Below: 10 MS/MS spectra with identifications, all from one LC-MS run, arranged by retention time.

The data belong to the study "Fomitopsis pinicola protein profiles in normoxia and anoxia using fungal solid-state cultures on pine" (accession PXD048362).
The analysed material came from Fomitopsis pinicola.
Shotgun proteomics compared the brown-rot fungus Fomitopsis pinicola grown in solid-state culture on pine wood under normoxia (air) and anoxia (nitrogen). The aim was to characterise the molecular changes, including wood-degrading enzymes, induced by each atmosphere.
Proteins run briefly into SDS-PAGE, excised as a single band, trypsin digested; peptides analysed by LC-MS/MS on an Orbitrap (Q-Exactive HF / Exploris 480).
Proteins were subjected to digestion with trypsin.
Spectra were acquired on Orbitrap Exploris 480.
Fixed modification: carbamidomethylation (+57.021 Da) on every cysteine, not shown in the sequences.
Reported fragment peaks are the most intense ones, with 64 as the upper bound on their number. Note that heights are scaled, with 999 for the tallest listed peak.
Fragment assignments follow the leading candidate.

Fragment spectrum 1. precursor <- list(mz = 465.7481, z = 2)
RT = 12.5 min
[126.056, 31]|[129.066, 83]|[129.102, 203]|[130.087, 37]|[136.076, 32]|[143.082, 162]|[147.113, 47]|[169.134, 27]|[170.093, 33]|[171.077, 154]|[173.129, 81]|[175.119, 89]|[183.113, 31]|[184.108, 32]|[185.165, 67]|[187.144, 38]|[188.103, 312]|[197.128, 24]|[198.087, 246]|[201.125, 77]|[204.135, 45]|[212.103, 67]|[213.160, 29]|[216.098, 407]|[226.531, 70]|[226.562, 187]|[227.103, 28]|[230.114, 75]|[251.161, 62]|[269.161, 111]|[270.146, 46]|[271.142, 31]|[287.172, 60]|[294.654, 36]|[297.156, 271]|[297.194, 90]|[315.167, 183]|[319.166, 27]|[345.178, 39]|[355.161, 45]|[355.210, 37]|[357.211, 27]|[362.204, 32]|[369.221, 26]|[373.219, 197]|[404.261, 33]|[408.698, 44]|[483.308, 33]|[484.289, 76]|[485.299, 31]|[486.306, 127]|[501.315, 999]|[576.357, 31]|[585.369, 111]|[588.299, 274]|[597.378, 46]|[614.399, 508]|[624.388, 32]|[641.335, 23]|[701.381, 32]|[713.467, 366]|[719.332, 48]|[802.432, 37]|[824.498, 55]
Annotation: b2 = 129.066; y1-18 = 129.102; y1-17 = 130.087; y1 = 147.113; b3-18 = 212.103; b3 = 230.114; y5^2 = 294.654; y3-17 = 345.178; y3 = 362.204; y5 = 588.299; y6 = 701.381; y7 = 802.432
Top hit: AGTLPEQSK [90%]
Explained intensity: 14% | Backbone bonds with an ion: 5 of 8

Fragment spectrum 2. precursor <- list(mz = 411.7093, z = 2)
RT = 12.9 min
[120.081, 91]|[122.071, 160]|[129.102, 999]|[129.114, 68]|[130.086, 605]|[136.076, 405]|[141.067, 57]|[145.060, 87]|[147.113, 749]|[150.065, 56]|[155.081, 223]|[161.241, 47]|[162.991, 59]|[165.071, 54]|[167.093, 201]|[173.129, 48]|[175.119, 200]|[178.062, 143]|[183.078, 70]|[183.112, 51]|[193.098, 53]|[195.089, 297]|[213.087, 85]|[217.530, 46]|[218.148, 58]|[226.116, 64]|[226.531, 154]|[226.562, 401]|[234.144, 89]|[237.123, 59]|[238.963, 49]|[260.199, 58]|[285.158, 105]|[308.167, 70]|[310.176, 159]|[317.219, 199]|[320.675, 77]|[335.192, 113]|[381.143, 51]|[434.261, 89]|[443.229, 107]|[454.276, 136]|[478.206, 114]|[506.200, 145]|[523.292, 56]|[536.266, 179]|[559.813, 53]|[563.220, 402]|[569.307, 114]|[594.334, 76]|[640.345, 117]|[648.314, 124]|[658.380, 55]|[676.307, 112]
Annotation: y1-18 = 129.102; y1-17 = 130.086; y1 = 147.113; a2 = 155.081; b2 = 183.078; a3 = 226.116; y2 = 260.199; y5^2 = 285.158; y3 = 317.219; y6^2 = 320.675; y4 = 454.276; a5 = 478.206; b5 = 506.200; b6 = 563.220; y5 = 569.307; y6 = 640.345; a7 = 648.314; b7 = 676.307
Top hit: [-17.0265]-QAADHGLK [99%]
Explained intensity: 52% | Backbone bonds with an ion: 6 of 7

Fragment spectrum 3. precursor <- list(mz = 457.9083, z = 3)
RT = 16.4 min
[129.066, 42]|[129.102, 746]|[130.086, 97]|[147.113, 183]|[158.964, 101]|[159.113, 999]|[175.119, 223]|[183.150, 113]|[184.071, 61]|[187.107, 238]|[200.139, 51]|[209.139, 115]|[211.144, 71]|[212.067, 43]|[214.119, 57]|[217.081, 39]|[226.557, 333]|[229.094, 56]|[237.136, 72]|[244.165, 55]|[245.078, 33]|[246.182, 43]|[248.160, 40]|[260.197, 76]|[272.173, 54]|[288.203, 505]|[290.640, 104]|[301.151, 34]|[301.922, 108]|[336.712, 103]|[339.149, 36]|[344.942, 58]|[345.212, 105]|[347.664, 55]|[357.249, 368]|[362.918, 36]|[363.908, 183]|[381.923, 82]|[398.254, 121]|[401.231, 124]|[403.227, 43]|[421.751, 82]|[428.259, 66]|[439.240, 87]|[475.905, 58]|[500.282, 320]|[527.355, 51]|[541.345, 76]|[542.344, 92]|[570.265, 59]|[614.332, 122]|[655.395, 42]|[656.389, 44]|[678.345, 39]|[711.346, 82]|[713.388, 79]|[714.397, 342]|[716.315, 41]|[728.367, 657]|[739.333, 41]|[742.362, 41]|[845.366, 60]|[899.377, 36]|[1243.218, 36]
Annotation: b2 = 129.066; y1-18 = 129.102; y1-17 = 130.086; y1 = 147.113; y2 = 260.197; y3 = 357.249; y5 = 527.355; y6 = 656.389; b7 = 716.315; b8 = 845.366; b9-17 = 899.377
Top hit: AGEKESNEAVPIK [90%]
Explained intensity: 20% | Backbone bonds with an ion: 6 of 12
Likely interfering peptide: SVNNPDLR [z=2] - y1 = 175.119; b2 = 187.107; y2 = 288.203; b3 = 301.151; y3 = 403.227; y4 = 500.282; y6 = 728.367

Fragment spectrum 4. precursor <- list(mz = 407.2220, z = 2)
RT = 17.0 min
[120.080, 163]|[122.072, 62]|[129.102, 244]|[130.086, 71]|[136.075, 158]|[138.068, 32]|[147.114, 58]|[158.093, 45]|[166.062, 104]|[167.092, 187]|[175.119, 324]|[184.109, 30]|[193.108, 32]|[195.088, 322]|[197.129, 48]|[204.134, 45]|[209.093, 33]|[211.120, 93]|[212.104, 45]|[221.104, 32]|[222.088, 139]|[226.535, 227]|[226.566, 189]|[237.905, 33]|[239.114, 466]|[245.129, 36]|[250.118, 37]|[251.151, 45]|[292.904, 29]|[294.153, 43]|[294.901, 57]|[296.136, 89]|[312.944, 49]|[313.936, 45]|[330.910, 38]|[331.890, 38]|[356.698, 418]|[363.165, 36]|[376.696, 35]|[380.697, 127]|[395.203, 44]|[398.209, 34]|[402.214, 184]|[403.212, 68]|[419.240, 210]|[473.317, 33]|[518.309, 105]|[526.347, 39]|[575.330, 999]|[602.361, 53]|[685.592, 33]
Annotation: Imm-F = 120.080; y1-17 = 158.093; internal HG-28 = 167.092; y1 = 175.119; internal HG = 195.088; internal VP = 197.129; a2 = 211.120; b2-18 = 221.104; b2 = 239.114; internal PF = 245.129; b3 = 296.136; y6^2 = 356.698; b4 = 395.203; y3-17 = 402.214; y3 = 419.240; y4 = 518.309; y5 = 575.330
Top hit: THGVPFR [99%]
Explained intensity: 62% | Backbone bonds with an ion: 5 of 6

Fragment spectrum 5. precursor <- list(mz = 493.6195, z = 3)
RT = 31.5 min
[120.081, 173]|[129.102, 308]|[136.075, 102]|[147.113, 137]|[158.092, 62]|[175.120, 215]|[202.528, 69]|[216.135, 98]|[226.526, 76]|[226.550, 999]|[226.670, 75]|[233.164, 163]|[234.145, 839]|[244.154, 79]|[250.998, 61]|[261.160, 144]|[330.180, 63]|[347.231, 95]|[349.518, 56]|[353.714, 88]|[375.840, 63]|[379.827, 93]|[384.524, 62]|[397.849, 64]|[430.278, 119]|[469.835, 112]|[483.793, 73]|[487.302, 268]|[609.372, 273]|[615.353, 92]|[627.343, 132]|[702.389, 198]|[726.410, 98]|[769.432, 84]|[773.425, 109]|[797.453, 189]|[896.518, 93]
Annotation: y1-17 = 158.092; y1 = 175.120; b6^2 = 353.714; y4 = 430.278; b5 = 609.372; y6 = 615.353; y7 = 702.389; y8 = 773.425
Top hit: LRPLEPASGQALAR [90%]
Explained intensity: 19% | Backbone bonds with an ion: 6 of 13

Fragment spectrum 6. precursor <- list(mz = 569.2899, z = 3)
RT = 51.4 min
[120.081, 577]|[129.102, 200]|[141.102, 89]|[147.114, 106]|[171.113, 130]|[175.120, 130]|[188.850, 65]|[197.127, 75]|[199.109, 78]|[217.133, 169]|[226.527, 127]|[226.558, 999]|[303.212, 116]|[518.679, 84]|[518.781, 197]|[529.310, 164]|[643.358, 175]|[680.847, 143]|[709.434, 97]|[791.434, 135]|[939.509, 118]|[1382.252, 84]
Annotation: Imm-F = 120.081; a2 = 171.113; y1 = 175.120; b2 = 199.109; y2 = 303.212; y4 = 529.310; y5 = 643.358; y12^2 = 680.847
Top hit: TPFPATSDFVNPEKR [90%]
Explained intensity: 37% | Backbone bonds with an ion: 6 of 14

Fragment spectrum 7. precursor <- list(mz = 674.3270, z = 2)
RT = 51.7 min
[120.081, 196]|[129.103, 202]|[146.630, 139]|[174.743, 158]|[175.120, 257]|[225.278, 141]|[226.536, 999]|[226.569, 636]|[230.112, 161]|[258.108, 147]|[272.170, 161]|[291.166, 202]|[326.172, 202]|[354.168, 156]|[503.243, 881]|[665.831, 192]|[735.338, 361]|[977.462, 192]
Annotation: y1-18 = 129.103; a2 = 230.112; b2 = 258.108; y3 = 291.166; b3-17 = 354.168; y5 = 503.243; y7 = 735.338; y9 = 977.462
Top hit: QEIEITMPDGSK [90%]
Explained intensity: 43% | Backbone bonds with an ion: 5 of 11

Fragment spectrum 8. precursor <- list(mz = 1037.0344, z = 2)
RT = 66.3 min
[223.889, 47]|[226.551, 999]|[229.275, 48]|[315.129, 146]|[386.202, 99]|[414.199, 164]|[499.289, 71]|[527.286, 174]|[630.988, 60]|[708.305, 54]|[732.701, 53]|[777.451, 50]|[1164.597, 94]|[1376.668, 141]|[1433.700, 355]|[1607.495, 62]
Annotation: b4 = 315.129; a5 = 386.202; b5 = 414.199; a6 = 499.289; b6 = 527.286; y11 = 1164.597; y13 = 1376.668; y14 = 1433.700
Top hit: AGDAVLIGPDANGNFQSTVVK [90%]
Explained intensity: 48% | Backbone bonds with an ion: 6 of 20

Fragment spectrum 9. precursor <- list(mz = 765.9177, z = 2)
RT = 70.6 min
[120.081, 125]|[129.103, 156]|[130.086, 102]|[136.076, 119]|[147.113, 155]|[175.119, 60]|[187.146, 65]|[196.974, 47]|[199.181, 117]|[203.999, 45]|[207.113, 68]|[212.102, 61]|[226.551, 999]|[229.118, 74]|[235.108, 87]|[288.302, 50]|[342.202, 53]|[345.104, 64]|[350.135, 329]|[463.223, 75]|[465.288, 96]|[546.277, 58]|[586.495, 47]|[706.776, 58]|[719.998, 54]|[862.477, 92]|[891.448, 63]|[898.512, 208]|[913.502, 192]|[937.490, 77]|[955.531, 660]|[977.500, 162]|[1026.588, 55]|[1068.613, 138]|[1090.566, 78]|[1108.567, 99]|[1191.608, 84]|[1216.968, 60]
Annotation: Imm-Y = 136.076; y1 = 175.119; a2 = 207.113; b2 = 235.108; internal DLL = 342.202; b3 = 350.135; b4 = 463.223; y8 = 898.512; y9 = 955.531; y10 = 1068.613
Top hit: AYDLLGPQGLQVTR [90%]
Explained intensity: 35% | Backbone bonds with an ion: 6 of 13

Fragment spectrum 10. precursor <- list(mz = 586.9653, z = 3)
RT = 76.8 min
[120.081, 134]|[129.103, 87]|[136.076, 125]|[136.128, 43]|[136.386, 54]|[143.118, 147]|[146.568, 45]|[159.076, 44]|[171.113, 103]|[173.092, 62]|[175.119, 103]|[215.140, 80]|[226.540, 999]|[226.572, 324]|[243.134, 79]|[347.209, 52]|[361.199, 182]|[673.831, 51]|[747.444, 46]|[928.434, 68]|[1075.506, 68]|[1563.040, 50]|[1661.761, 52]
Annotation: Imm-F = 120.081; a2 = 143.118; b2 = 171.113; y1 = 175.119; y2 = 361.199; y11^2 = 673.831; y7 = 928.434; y8 = 1075.506
Top hit: AVLEVTAFDLHSDWR [90%]
Explained intensity: 29% | Backbone bonds with an ion: 6 of 14